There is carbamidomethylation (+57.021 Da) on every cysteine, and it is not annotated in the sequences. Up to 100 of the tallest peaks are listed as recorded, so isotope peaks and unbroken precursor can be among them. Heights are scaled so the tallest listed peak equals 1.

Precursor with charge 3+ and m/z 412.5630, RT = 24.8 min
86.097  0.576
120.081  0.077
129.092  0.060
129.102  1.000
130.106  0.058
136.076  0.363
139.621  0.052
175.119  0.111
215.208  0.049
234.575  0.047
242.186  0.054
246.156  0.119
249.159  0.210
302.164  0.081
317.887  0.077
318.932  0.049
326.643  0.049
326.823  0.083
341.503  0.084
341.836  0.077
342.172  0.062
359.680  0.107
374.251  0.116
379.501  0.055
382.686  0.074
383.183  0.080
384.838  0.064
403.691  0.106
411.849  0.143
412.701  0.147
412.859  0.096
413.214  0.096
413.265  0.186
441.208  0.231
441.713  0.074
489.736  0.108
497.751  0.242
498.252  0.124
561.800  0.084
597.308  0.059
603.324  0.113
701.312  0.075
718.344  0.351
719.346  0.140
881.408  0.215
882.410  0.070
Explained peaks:
  175.119 y1
  246.156 y2
  374.251 y3
  603.324 y5
  302.164 y5^2+
  718.344 y6
  359.680 y6^2+
  881.408 y7
  441.208 y7^2+
  497.751 y8^2+
  561.800 y9^2+
  242.186 b2
  86.097 immonium L/I
  136.076 immonium Y
  441.713 y7^2+ isotope
  498.252 y8^2+ isotope
  719.346 y6 isotope
  882.410 y7 isotope
Proposed sequence: LKLYDNDKAR
Assignment confidence: secure
Modified residues: none | Matched intensity: 49% | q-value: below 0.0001 | Protein: 6-phospho-alpha-glucosidase (BATR1942_01695, A0ABN3Z6S0) | Protein positions: 37-46 | Species: Bacillus atrophaeus | Observed mass: 1234.667 Da | Residues whose order the peaks leave open: N6-D7

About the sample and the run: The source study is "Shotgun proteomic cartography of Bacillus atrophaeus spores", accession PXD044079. Sample species: Bacillus atrophaeus ATCC 9372. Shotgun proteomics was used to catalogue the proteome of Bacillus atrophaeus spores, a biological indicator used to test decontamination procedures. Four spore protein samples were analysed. Sample details: strain: ATCC 9372; material: spores; extract: SDS-PAGE single band, trypsin digest. The proteins were cleaved with trypsin. The instrument was Q Exactive HF.